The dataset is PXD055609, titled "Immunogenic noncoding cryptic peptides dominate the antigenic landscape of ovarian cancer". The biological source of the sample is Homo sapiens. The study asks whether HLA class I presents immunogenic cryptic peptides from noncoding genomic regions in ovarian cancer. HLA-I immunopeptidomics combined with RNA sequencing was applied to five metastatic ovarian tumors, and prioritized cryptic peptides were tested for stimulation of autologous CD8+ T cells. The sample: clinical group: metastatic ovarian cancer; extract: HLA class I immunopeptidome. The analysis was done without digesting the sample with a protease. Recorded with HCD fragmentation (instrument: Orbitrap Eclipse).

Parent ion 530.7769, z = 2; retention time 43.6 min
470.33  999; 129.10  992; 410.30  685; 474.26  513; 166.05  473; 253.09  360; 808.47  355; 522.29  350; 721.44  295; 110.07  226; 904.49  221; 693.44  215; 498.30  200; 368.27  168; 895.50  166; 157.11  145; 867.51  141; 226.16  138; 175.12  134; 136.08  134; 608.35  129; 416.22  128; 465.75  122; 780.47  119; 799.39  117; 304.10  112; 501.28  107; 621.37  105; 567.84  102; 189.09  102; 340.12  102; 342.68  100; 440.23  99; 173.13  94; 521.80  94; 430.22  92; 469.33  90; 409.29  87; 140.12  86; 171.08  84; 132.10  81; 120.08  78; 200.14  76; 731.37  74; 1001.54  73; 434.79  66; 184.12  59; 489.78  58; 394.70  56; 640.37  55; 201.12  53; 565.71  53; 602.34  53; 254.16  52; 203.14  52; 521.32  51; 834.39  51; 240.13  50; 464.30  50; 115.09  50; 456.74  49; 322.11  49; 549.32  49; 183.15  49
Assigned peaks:
- 166.05: y1
- 253.09: y2
- 340.12: y3
- 254.16: b2
- 464.30: b4
- 521.32: b5
- 608.35: b6
- 721.44: b7
- 808.47: b8
- 895.50: b9
- 189.09: y2-CH4SO
- 322.11: y3-H2O
- 693.44: a7
- 780.47: a8
- 867.51: a9
Peptide: RPPIGSISSM[Oxidation] (0.99)
Theoretical neutral mass: 1059.5383 Da; Error: +0.9 ppm; Cleavages seen: 7 of 9; From protein: Dysbindin domain-containing protein 2 (DBNDD2, Q9BQY9); Measured neutral mass: 1059.539 Da; Residues the ladder does not order: R1-P2, P3-I4